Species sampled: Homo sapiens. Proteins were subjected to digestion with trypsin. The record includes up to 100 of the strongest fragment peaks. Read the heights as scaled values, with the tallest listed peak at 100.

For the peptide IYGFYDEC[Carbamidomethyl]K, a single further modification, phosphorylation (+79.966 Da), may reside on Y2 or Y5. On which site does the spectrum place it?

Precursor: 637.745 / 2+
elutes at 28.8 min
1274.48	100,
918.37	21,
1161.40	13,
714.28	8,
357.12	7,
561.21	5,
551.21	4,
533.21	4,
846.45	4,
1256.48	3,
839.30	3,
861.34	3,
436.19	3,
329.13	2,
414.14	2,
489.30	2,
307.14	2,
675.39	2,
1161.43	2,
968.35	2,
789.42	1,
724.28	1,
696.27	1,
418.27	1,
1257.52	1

The modified site is Y2, giving IY[Phospho]GFYDEC[Carbamidomethyl]K. The ions b2 at 357.12, y5 at 714.28 and y7 at 918.37 fit Y2 and not Y5.

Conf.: high
Peak annotations: 307.14 = y2 | 436.19 = y3 | 551.21 = y4 | 714.28 = y5 | 861.34 = y6 | 918.37 = y7 | 1161.40 = y8 | 357.12 = b2 | 414.14 = b3 | 561.21 = b4 | 724.28 = b5 | 839.30 = b6 | 968.35 = b7 | 696.27 = y5-H2O | 329.13 = a2 | 533.21 = a4 | 1274.48 = prec